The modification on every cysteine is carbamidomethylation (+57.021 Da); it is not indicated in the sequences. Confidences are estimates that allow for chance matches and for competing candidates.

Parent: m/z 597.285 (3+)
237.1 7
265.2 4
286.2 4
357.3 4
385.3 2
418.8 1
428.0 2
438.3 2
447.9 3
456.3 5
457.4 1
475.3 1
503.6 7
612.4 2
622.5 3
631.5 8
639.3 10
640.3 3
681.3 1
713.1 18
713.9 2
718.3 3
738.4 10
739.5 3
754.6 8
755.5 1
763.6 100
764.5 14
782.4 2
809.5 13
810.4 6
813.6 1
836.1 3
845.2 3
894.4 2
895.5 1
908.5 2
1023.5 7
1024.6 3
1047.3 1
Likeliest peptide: TYTYEYDELHNLTK
Probability: 0.99
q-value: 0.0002
Peak annotations: 475.3 y4; 612.4 y5; 428.0 y7++; 631.5 y10++; 713.1 y11++; 763.6 y12++; 845.2 y13++; 265.2 b2; 237.1 a2

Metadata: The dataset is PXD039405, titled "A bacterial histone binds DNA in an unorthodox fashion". Sample conditions: organism: Bdellovibrio bacteriovorus; material: cells; extract: sucrose gradient top fraction (soluble cytosolic proteins); method: LTQ Orbitrap Velos, CID, 120 min stepped gradient. The protease used was trypsin. The technique used to fragment the peptides was CID. Fragment masses are of low resolution, good to about 0.5 m/z.